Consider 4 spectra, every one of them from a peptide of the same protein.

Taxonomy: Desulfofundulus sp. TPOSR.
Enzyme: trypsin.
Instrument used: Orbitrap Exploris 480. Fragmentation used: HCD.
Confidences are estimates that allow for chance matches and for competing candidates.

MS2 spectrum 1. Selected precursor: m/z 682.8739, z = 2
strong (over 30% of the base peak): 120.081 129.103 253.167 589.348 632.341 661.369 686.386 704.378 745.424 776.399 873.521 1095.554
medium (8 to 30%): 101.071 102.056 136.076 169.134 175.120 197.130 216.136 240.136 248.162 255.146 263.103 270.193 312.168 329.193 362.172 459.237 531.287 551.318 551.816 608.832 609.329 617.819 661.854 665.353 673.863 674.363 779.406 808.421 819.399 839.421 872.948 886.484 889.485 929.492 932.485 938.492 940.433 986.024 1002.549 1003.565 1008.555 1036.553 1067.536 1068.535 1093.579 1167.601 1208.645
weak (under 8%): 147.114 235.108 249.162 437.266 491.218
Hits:
- LRYLDDIFGPR, 0.99
Peak labels: y1 175.120 | y3 329.193 | y5 589.348 | y6 704.378 | y7 819.399 | y8 932.485 | y9 1095.554 | b2 270.193 | b5 661.369 | b6 776.399 | b7 889.485 | b8 1036.553 | b9 1093.579 | y2-NH3 255.146 | y3-NH3 312.168 | y4-NH3 459.237 | y10-NH3++ 617.819 | b2-NH3 253.167 | a8 1008.555 | precursor-H2O++ 673.863 | precursor-NH3++ 674.363 | int. DDIF 491.218 | imm(F) 120.081 | imm(Y) 136.076

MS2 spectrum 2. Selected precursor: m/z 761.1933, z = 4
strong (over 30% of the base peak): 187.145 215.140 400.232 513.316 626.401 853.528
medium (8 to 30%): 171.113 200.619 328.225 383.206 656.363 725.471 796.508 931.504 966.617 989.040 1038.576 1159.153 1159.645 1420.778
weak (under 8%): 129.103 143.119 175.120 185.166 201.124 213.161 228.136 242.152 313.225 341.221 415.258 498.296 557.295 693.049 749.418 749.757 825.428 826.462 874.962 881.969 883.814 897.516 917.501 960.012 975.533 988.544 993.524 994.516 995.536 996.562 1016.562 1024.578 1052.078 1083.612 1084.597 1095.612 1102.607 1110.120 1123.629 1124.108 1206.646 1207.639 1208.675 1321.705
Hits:
- TLISTSYNIKEAVKEADLVIGAVLIPGAR, 0.99
Peak labels: y1 175.120 | y4 400.232 | y4++ 200.619 | y5 513.316 | y6 626.401 | y7 725.471 | y8 796.508 | y9 853.528 | y10 966.617 | b2 215.140 | b3 328.225 | b4 415.258 | b9 993.524 | b12 1321.705 | b13 1420.778 | b18++ 989.040 | b19++ 1038.576 | b21++ 1123.629 | b21+++ 749.418 | b23++ 1208.675 | y4-NH3 383.206 | b5-H2O 498.296 | a2 187.145 | int. AV-CO 143.119 | int. AV 171.113 | int. LV-CO 185.166 | int. IS 201.124 | int. LV 213.161 | int. NI 228.136 | int. IGA 242.152 | int. VIGA 341.221 | b21+++ isotope 749.757

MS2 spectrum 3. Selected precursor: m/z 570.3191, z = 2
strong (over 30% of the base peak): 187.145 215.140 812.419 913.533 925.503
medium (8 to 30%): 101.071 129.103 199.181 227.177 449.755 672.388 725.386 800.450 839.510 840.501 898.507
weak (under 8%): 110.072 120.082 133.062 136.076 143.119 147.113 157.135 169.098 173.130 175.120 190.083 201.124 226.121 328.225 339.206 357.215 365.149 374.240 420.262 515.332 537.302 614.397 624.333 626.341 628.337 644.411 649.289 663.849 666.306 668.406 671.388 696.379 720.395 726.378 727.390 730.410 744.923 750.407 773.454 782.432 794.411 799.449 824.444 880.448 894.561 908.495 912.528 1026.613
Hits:
- TLISTSYNIK, 0.99
Peak labels: y1 147.113 | y3 374.240 | y4 537.302 | y5 624.333 | y6 725.386 | y7 812.419 | y8 925.503 | b2 215.140 | b3 328.225 | b8 880.448 | y1-H2O 129.103 | y3-NH3 357.215 | y7-H2O 794.411 | a2 187.145 | int. IS-CO 173.130 | int. LI-CO 199.181 | int. IS 201.124 | int. LI 227.177 | int. SYN 365.149 | imm(Y) 136.076

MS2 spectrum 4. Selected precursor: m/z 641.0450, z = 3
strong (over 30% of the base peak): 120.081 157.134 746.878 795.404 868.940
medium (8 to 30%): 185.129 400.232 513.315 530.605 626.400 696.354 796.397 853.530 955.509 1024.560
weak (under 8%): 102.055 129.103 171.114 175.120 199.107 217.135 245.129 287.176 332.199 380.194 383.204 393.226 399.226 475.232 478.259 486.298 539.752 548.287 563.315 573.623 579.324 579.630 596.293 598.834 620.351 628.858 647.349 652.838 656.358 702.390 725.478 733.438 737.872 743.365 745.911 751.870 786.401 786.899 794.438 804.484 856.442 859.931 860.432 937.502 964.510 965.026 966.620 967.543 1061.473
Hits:
- EAVKEADLVIGAVLIPGAR, 0.99
Peak labels: y1 175.120 | y4 400.232 | y5 513.315 | y6 626.400 | y7 725.478 | y9 853.530 | y10 966.620 | b7 743.365 | b8 856.442 | b9 955.509 | b9++ 478.259 | b11++ 563.315 | b12++ 598.834 | y4-NH3 383.204 | b9-H2O 937.502 | a1 102.055

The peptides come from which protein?
Alanine dehydrogenase (SAMN02745219_00489, A0A1M6BS08, Desulfofundulus thermosubterraneus).

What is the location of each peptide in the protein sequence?
LRYLDDIFGPR (204-214), TLISTSYNIK (217-226), TLISTSYNIKEAVKEADLVIGAVLIPGAR (217-245), EAVKEADLVIGAVLIPGAR (227-245).

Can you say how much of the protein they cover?
The peptides cover 40 of the 381 residues, i.e. 10%.